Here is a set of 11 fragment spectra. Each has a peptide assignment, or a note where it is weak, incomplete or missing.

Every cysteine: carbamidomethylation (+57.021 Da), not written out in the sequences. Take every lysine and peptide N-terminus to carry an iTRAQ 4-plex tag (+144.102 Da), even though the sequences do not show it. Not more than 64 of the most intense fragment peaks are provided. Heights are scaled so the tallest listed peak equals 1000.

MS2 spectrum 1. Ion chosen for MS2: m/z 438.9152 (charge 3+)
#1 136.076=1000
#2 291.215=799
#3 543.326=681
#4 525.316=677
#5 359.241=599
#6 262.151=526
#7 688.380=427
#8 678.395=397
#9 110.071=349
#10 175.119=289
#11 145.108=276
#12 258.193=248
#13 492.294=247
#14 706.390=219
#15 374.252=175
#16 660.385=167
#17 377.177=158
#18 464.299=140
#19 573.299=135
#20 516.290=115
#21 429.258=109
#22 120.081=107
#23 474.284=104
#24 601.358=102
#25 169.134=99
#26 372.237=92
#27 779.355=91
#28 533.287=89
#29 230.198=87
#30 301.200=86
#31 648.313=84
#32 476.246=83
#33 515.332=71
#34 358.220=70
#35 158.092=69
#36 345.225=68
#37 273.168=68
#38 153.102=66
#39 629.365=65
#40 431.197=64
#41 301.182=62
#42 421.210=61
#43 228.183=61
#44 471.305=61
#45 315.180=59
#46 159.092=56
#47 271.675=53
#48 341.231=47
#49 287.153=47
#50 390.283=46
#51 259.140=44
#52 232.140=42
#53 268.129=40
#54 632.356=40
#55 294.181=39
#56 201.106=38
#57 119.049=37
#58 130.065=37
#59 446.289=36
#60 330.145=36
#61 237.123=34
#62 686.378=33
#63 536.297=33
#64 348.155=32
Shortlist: {"AAAAWALGQVGR": "possible", "INGSMKYGR as its M+1 isotope": "unlikely"}
Different peptides fit this precursor.
Peak labels under the best match: 145.108 whole tag, 158.092 y1-NH3, 159.092 immonium W, 175.119 y1, 232.140 y2, 358.220 b3, 429.258 b4, 516.290 y5, 629.365 y6, 686.378 b6

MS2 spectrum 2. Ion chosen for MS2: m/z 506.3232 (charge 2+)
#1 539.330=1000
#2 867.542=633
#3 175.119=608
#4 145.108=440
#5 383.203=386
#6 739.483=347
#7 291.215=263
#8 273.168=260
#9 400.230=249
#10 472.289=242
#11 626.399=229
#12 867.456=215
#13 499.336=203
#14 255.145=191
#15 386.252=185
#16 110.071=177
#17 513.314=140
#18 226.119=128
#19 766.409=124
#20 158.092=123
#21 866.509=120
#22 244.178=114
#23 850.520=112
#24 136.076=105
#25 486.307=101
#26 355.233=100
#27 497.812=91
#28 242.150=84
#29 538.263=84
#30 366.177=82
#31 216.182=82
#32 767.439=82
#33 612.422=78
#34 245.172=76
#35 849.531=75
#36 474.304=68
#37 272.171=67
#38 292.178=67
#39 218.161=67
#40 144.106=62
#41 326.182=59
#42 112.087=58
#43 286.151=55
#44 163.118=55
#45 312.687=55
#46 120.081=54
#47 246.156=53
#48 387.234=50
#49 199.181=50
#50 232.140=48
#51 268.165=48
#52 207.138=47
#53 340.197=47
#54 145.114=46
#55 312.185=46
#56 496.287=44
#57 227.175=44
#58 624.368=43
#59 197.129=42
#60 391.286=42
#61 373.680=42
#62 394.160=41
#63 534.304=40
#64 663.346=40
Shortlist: {"QIIIPQR": "confident"}
Bonds covered: 5 of 6 | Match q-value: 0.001
Peak labels: 112.087 immonium R-NH3, 145.108 whole tag, 158.092 y1-NH3, 175.119 y1, 245.172 a1, 273.168 b1, 286.151 y2-NH3, 383.203 y3-NH3, 386.252 b2, 400.230 y3, 496.287 y4-NH3, 497.812 precursor-NH3++, 499.336 b3, 513.314 y4, 612.422 b4, 626.399 y5, 739.483 y6

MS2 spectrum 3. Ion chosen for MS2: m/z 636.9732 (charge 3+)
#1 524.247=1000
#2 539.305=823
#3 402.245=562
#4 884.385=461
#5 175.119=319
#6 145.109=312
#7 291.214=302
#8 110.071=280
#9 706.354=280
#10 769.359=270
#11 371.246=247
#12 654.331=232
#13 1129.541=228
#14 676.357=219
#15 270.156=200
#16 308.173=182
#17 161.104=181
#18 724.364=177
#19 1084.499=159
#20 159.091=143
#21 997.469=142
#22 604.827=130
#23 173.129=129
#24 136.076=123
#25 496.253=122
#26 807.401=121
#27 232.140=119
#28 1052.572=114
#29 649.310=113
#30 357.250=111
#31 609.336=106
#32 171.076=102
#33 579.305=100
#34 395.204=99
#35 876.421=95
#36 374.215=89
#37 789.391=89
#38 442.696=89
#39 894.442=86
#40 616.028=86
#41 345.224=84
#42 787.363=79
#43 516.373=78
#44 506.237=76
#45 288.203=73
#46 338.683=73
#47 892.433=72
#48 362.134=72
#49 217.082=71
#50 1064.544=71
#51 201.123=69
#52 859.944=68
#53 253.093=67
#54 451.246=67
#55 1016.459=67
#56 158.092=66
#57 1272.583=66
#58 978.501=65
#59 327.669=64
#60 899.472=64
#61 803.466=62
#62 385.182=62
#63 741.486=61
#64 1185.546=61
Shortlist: {"YSEISTSLDDDHGLGR": "confident"}
Bonds covered: 15 of 15 | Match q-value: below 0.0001
Peak labels: 110.071 immonium H, 136.076 immonium Y, 145.109 whole tag, 158.092 y1-NH3, 173.129 int(IS-CO), 175.119 y1, 201.123 int(IS), 217.082 int(SE), 232.140 y2, 253.093 int(DH), 270.156 y5++, 308.173 b1, 327.669 y6++, 345.224 y3, 385.182 y7++, 395.204 b2, 402.245 y4, 442.696 y8++, 496.253 a3, 506.237 b3-H2O, 524.247 b3, 539.305 y5, 654.331 y6, 706.354 b5-H2O, 724.364 b5, 769.359 y7, 807.401 b6-H2O, 884.385 y8, 997.469 y9, 1084.499 y10, 1185.546 y11, 1272.583 y12

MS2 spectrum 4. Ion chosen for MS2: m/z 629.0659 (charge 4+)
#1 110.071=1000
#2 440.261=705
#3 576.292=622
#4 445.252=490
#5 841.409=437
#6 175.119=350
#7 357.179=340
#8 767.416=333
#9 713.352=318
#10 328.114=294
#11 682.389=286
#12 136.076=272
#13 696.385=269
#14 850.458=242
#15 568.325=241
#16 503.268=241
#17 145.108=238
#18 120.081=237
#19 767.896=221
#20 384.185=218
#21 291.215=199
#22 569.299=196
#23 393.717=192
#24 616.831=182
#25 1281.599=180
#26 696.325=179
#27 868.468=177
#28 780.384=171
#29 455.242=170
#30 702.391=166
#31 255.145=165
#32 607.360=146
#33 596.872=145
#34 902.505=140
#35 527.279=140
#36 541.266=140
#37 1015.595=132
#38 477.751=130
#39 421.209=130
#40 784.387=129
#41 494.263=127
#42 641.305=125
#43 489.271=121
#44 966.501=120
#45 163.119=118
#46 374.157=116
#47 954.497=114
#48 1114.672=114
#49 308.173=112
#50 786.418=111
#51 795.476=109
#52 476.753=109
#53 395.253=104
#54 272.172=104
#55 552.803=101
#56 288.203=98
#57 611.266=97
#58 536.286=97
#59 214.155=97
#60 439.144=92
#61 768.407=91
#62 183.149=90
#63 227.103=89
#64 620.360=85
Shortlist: {"YFLQATHVQPDDIGAHMNVGR": "confident"}
Bonds covered: 16 of 20 | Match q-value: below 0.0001
Peak labels: 110.071 immonium H, 120.081 immonium F, 136.076 immonium Y, 145.108 whole tag, 175.119 y1, 308.173 b1, 328.114 int(PDD), 357.179 y6++, 384.185 y7-NH3++, 421.209 y8++, 445.252 y4, 455.242 b2, 477.751 y9++, 494.263 b7-H2O++, 503.268 b7++, 552.803 b8++, 568.325 b3, 576.292 y5, 616.831 b9++, 641.305 y12++, 696.325 y6-NH3, 696.385 b4, 713.352 y6, 767.416 b5, 780.384 b12++, 784.387 y7, 841.409 y8, 850.458 b6-H2O, 868.468 b6, 954.497 y9, 1281.599 y12

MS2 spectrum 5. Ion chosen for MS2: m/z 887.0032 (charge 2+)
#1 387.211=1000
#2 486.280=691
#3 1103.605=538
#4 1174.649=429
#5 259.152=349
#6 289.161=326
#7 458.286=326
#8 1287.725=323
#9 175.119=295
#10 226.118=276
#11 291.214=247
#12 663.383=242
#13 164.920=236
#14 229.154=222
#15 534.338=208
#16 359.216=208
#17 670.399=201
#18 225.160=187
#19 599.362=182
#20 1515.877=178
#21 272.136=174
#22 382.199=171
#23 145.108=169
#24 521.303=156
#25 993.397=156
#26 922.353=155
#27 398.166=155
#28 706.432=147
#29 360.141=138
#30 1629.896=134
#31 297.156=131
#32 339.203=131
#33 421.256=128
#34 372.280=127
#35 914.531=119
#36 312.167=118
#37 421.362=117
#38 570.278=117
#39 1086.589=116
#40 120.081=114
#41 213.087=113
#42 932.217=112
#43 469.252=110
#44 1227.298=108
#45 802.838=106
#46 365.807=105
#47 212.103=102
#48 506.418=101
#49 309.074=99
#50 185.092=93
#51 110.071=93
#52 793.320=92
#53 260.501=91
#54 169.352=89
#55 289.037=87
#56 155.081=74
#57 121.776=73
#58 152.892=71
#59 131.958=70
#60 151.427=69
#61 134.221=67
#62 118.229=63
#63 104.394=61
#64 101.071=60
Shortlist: {"NQVIAPLTEELVFR": "confident"}
Bonds covered: 9 of 13 | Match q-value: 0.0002
Peak labels: 101.071 immonium Q, 120.081 immonium F, 145.108 whole tag, 175.119 y1, 259.152 b1, 359.216 a2, 360.141 int(TEE), 387.211 b2, 421.256 y3, 458.286 a3, 469.252 b3-NH3, 486.280 b3, 534.338 y4, 570.278 int(PLTEE), 599.362 b4, 663.383 y5, 670.399 b5, 1086.589 y9-NH3, 1103.605 y9, 1174.649 y10, 1287.725 y11

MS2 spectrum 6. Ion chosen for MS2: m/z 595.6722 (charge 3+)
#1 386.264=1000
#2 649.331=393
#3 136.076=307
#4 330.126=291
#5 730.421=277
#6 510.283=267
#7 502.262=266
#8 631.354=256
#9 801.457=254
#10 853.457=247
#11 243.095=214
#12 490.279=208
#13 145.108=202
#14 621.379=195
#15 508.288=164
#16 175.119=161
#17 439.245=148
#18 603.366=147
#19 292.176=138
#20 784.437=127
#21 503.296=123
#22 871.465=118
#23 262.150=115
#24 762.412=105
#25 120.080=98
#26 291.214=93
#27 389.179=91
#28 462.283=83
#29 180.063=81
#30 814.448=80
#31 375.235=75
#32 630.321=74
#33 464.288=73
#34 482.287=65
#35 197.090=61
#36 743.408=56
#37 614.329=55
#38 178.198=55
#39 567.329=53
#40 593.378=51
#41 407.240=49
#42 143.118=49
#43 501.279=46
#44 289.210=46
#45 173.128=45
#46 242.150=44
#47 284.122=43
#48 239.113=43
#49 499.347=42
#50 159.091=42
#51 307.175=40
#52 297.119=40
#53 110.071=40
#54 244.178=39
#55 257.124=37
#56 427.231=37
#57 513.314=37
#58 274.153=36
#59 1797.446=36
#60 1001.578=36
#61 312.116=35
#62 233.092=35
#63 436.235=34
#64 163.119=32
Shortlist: {"VYTLYSLAVQQLSR": "confident"}
Bonds covered: 13 of 13 | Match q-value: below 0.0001
Peak labels: 136.076 immonium Y, 145.108 whole tag, 175.119 y1, 244.178 b1, 262.150 y2, 307.175 y5-H2O++, 375.235 y3, 407.240 b2, 427.231 int(AVQQ), 490.279 b3-H2O, 503.296 y4, 508.288 b3, 593.378 a4, 603.366 b4-H2O, 614.329 y5-NH3, 621.379 b4, 631.354 y5, 730.421 y6, 762.412 y13-H2O++, 784.437 b5, 801.457 y7, 853.457 b6-H2O, 871.465 b6, 1001.578 y9

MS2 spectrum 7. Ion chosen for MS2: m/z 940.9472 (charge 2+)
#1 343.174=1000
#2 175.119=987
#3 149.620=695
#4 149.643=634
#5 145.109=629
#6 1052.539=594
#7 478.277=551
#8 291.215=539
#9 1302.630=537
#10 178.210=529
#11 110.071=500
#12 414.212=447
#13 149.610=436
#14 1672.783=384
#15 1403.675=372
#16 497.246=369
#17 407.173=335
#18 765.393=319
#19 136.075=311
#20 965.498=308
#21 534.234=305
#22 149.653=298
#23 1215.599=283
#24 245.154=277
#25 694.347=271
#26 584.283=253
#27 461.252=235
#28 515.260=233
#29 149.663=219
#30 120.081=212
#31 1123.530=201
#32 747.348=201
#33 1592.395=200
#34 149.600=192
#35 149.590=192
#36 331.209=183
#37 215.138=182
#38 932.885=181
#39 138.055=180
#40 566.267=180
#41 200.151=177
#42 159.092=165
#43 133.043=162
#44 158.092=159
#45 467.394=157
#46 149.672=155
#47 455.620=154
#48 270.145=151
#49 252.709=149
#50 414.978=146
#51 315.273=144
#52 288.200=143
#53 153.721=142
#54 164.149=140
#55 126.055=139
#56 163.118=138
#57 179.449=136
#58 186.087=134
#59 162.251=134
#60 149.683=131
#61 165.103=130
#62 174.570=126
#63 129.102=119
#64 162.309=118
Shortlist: {"M[Oxidation]DATSYSSIASEFGVR": "confident"}
Bonds covered: 11 of 15 | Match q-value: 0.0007
Peak labels: 120.081 immonium F, 136.075 immonium Y, 145.109 whole tag, 158.092 y1-NH3, 175.119 y1, 331.209 y3, 343.174 b2-CH4SO, 407.173 b2, 414.212 b3-CH4SO, 461.252 y4-NH3, 478.277 y4, 515.260 b4-CH4SO, 694.347 y6, 765.393 y7, 965.498 y9, 1052.539 y10, 1215.599 y11, 1302.630 y12, 1403.675 y13

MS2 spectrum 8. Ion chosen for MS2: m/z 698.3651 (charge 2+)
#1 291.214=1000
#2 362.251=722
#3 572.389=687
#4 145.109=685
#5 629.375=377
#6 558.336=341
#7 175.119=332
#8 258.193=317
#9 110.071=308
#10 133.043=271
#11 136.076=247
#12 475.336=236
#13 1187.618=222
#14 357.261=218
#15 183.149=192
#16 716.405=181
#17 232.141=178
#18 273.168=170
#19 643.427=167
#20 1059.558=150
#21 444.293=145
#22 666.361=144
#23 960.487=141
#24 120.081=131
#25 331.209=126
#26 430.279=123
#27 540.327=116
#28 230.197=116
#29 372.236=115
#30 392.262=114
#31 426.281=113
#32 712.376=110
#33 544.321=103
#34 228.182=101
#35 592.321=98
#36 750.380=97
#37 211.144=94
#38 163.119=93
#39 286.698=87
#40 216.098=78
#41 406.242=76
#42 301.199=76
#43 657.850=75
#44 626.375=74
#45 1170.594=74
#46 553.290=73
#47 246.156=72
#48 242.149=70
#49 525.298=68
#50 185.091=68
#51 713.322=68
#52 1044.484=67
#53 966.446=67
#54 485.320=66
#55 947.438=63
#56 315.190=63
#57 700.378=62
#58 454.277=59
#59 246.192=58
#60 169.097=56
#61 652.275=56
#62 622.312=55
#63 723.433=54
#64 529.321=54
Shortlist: {"SVVNMEWDK": "confident"}
Bonds covered: 7 of 8 | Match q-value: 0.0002
Peak labels: 145.109 whole tag, 232.141 b1, 291.214 y1, 331.209 b2, 406.242 y2, 430.279 b3, 544.321 b4, 592.321 y3, 966.446 y6

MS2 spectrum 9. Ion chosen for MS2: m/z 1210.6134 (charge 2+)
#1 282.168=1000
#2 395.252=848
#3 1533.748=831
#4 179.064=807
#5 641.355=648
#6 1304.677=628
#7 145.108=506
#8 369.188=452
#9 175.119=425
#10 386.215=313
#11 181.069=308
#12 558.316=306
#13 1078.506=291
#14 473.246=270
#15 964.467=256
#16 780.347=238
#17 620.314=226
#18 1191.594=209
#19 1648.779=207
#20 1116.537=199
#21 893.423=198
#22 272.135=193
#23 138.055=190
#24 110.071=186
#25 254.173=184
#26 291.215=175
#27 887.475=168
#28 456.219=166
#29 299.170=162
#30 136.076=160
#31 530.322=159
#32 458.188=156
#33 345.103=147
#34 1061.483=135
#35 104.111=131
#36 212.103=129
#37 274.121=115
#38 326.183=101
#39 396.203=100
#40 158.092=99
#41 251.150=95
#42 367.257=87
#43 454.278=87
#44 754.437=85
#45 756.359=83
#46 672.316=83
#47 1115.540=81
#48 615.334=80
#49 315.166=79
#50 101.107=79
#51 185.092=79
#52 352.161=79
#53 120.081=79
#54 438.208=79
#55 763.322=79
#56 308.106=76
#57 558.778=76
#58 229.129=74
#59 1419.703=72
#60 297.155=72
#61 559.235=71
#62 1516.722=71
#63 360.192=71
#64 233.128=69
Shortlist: {"HLYTLDGGDIINALCFSPNR": "confident"}
Bonds covered: 16 of 19 | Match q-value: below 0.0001
Peak labels: 110.071 immonium H, 120.081 immonium F, 136.076 immonium Y, 145.108 whole tag, 158.092 y1-NH3, 175.119 y1, 185.092 int(SP), 212.103 int(PN), 254.173 a1, 272.135 y2-NH3, 274.121 int(LC), 282.168 b1, 299.170 int(INA), 308.106 int(CF), 345.103 int(DGGD), 367.257 a2, 369.188 y3-NH3, 386.215 y3, 395.252 b2, 456.219 y4-NH3, 473.246 y4, 530.322 a3, 558.316 b3, 620.314 y5, 641.355 b4-H2O, 754.437 b5-H2O, 763.322 y6-NH3, 780.347 y6, 887.475 b6, 893.423 y7, 964.467 y8, 1061.483 y9-NH3, 1078.506 y9, 1116.537 b9, 1191.594 y10, 1304.677 y11, 1419.703 y12, 1516.722 y14-NH3, 1533.748 y14, 1648.779 y15

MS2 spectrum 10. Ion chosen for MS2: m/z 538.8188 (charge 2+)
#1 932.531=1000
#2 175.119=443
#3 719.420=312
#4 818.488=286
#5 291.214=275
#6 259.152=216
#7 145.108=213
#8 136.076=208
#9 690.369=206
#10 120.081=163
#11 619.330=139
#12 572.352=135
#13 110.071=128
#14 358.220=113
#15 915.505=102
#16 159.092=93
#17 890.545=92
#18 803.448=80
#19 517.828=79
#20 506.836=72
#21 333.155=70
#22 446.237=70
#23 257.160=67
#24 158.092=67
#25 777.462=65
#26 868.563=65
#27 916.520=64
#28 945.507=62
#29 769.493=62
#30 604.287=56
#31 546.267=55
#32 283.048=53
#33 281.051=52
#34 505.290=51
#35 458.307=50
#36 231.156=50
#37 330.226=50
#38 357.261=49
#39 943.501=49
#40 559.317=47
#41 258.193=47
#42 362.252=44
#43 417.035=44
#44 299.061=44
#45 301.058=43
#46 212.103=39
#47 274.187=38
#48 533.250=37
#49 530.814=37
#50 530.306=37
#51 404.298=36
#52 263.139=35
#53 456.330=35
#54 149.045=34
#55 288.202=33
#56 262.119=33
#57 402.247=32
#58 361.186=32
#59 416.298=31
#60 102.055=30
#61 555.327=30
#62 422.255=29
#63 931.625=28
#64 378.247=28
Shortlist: {"NVFNALVR": "confident"}
Bonds covered: 7 of 7 | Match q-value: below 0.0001
Peak labels: 120.081 immonium F, 145.108 whole tag, 158.092 y1-NH3, 175.119 y1, 231.156 a1, 257.160 y2-NH3, 259.152 b1, 274.187 y2, 330.226 a2, 333.155 int(FNA), 358.220 b2, 361.186 int(VFN), 446.237 int(FNAL), 458.307 y4, 505.290 b3, 530.306 precursor-NH3++, 555.327 y5-NH3, 572.352 y5, 619.330 b4, 690.369 b5, 719.420 y6, 803.448 b6, 818.488 y7

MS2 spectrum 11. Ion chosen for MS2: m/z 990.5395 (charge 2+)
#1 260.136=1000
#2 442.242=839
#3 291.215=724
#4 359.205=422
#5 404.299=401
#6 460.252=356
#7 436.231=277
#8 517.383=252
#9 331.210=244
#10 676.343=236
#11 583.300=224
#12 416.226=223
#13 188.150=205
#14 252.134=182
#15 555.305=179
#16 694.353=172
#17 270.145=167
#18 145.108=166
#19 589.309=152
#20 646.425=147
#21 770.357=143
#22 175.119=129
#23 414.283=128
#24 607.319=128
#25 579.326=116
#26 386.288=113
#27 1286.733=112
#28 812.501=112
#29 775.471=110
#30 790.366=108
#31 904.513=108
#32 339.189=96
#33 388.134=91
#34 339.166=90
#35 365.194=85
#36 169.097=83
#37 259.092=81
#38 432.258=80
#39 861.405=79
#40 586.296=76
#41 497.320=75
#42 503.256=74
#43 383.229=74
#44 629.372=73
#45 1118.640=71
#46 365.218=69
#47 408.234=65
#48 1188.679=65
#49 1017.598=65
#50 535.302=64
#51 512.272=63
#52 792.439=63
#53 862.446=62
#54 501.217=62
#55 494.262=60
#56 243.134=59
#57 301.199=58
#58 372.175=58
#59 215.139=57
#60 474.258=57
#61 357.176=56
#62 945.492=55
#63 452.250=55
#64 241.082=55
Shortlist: {"DVTFSPATIEEELIK": "confident"}
Bonds covered: 13 of 14 | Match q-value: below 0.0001
Peak labels: 145.108 whole tag, 169.097 int(PA), 215.139 int(TI), 241.082 int(EE-H2O), 243.134 int(IE), 252.134 int(PAT-H2O), 259.092 int(EE), 260.136 b1, 270.145 int(PAT), 291.215 y1, 331.210 a2, 357.176 int(SPAT), 359.205 b2, 372.175 int(IEE), 383.229 int(PATI), 386.288 y2-H2O, 388.134 int(EEE), 404.299 y2, 432.258 a3, 442.242 b3-H2O, 460.252 b3, 501.217 int(IEEE), 512.272 int(PATIE), 517.383 y3, 579.326 a4, 589.309 b4-H2O, 607.319 b4, 646.425 y4, 676.343 b5-H2O, 694.353 b5, 775.471 y5, 862.446 b7, 904.513 y6, 1017.598 y7, 1118.640 y8, 1286.733 y10

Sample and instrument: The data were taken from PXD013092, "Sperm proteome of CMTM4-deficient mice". The specimen is from Mus musculus. Conditions of this sample: material: sperm; itraq mix: Cmtm4 knockout and wild type. Digestion was done with trypsin. Spectra were acquired on Q Exactive.